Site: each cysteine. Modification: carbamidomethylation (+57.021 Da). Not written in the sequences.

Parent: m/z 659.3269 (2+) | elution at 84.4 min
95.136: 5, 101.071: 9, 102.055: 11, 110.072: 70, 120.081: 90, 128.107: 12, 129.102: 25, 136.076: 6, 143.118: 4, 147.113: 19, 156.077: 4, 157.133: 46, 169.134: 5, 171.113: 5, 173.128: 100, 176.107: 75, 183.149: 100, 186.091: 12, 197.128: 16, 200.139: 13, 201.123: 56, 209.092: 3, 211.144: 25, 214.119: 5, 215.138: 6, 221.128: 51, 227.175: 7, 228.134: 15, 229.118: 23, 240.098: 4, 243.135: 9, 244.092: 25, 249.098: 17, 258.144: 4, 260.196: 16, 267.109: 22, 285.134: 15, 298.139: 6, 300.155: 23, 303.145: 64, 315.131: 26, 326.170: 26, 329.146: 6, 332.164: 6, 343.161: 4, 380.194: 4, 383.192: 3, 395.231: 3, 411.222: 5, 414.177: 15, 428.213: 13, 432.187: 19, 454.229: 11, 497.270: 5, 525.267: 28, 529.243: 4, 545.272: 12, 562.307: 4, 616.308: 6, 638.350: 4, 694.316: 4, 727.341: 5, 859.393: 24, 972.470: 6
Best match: FTPIDQAIEHF (confidence 0.95)
Molecular formula: C62H88N14O18 | Calculated monoisotopic mass: 1316.6401 Da | Mass error: -0.6 ppm | Intensity explained: 40% | Bonds covered: 6 of 10 | Protein match: 3,4-dihydroxy-2-butanone 4-phosphate synthase (RIB3, Q99258) | Organism: Saccharomyces cerevisiae | Observed mass: 1316.639 Da | Peptide ends: one end was not made by the enzyme
Labelled peaks: Q immonium 101.071, E immonium 102.055, H immonium 110.072, F immonium 120.081, a2 221.128, y2-H2O 285.134, y2 303.145, internal-DQA 315.131, internal-PID 326.170, internal-IEH 380.194, y3-H2O 414.177, internal-IDQA 428.213, y3 432.187, internal-PIDQ 454.229, internal-PIDQA 525.267, y4 545.272, y5 616.308, internal-PIDQAI 638.350, y6-NH3 727.341, y7 859.393, y8 972.470

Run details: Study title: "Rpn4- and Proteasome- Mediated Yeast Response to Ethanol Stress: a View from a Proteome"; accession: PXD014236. Organism: Saccharomyces cerevisiae. Cells lysed by sonication in ProteaseMAX, reduced, alkylated, trypsin digested, desalted on Oasis HLB. Nano LC C18 (120 min gradient) on Q Exactive HF, DDA top 15. The sample: medium: YPD. Cleaved with trypsin. Source instrument: Q Exactive HF.